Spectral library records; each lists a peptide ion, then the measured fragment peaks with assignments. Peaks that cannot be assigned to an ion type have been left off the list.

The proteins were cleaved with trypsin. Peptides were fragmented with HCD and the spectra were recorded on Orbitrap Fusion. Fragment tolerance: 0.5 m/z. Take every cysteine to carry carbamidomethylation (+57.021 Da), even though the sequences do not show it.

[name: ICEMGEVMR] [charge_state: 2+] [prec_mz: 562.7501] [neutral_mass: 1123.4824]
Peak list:
175.2 7.9 "y1" | 246.1 100.0 "a2" | 256.0 4.4 "b2-H2O" | 274.1 90.9 "b2" | 405.3 11.5 "y3" | 426.5 34.3 "y7^2+" | 534.0 9.8 "b4 or y4" | 591.2 40.5 "y5 or b5" | 705.3 4.5 "y6-NH3" | 851.3 98.5 "y7"
852.3 25.3 "y7 isotope"
How sure: probable, 90%